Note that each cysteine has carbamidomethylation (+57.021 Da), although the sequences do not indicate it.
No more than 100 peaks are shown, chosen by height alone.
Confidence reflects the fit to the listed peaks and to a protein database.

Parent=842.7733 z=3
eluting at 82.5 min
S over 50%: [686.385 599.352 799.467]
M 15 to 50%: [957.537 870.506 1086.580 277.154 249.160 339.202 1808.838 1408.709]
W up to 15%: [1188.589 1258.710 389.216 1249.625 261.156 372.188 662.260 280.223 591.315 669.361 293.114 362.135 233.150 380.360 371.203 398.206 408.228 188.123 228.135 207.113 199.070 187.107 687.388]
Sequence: LYINSLSQSISAYESALSPLQNK
Probability: 99%
Modified residues: none | Monoisotopic mass: 2525.3013 Da | Error: -1.3 ppm | Cleavages seen: 10 of 22 | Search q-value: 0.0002 | From protein: Exosome complex protein (CAALFM_C107960WA, A0A1D8PE95) | Protein positions: 9-31 | Measured neutral mass: 2525.298 Da | Stretches of unproven order: L1-Y2, I3-S5, L6-Y13, P19-L20, N22-K23
Fragment annotation: IN internal = 228.135, a2 = 249.160, y2 = 261.156, b2 = 277.154, YE internal = 293.114, PLQ internal = 339.202, y3-H2O = 371.203, y3-NH3 = 372.188, y3 = 389.216, b5 = 591.315, y5 = 599.352, y6-NH3 = 669.361, y6 = 686.385, y6 M+1 = 687.388, y7 = 799.467, y8 = 870.506, y9 = 957.537, y10 = 1086.580

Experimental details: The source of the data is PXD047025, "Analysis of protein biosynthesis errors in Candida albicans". The sample is from Candida albicans. Sample conditions: strain: T0; genotype: wild type; material: cells; medium: YPD; time: exponential phase (OD 1.0-1.5). The proteins underwent trypsin digestion. MS used: Q Exactive.